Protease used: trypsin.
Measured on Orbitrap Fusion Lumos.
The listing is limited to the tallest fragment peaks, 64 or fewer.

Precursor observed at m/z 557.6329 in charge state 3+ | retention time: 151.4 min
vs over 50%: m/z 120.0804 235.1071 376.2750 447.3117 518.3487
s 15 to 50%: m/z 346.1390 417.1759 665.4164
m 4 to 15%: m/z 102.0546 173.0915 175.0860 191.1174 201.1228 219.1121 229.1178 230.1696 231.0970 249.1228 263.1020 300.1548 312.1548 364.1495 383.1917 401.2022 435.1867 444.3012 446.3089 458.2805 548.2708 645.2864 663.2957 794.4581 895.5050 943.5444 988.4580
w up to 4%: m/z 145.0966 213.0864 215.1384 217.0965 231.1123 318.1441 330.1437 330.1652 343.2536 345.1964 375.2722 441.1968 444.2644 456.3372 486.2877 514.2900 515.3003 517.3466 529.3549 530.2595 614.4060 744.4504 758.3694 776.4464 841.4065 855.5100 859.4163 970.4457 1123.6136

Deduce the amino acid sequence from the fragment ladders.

Charge 3+ and m/z 557.6329 put the neutral mass of the precursor at 1669.877 Da.

The y series goes from the C-terminus, and its starting value is water plus a proton (19.018):
y1 376.2750: +357.2572 = K(+229.16)
y2 447.3117: +71.0367 = A
y3 518.3487: +71.0370 = A
y4 665.4164: +147.0677 = F
y5 794.4581: +129.0417 = E
y6 895.5050: +101.0469 = T
y8 1123.6136: +228.1086 = possibly D + L/I, or E + V, or M + P (order not shown)
Last y ion to whole peptide (MH+): 547.27 = a gap (residues unknown)

b series | from N-terminus | start H+ (1.007):
b2 263.1020: +262.0947 = possibly D + F, or M + M (order not shown)
b3 364.1495: +101.0475 = T
b4 435.1867: +71.0372 = A
b5 548.2708: +113.0841 = L/I
b6 663.2957: +115.0249 = D

Given the precursor mass, the b ion at 663.2957 and the y ion at 895.5050 break bonds that are 113.09 apart: L/I

What the steps support is <gap 262.0947>TALDLTEFAAK[TMT6plex]; they leave the rest open. Each L may be isoleucine.

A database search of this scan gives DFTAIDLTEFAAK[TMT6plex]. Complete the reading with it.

DF accounts for the 262.0947 gap (calc. 262.095).
Its calculated mass is 1669.877 Da, and the precursor gives 1669.877.

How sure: 0.99
Peak identities:
  102.0546 imm(E)
  120.0804 imm(F)
  145.0966 int TA-CO
  173.0915 int TA
  191.1174 int FA-CO
  201.1228 int ID-CO
  213.0864 int TE-H2O
  215.1384 int LT
  219.1121 int FA
  229.1178 int ID
  230.1696 cleaved tag
  231.0970 int TE
  231.1123 int FT-H2O
  235.1071 a2
  249.1228 int FT
  263.1020 b2
  300.1548 int AID
  312.1548 int DLT-H2O
  330.1652 int DLT
  346.1390 b3-H2O
  364.1495 b3
  376.2750 y1
  401.2022 int TAID
  417.1759 b4-H2O
  435.1867 b4
  447.3117 y2
  518.3487 y3
  530.2595 b5-H2O
  548.2708 b5
  645.2864 b6-H2O
  663.2957 b6
  665.4164 y4
  758.3694 b7-H2O
  776.4464 y5-H2O
  794.4581 y5
  859.4163 b8-H2O
  895.5050 y6
  988.4580 b9-H2O
  1123.6136 y8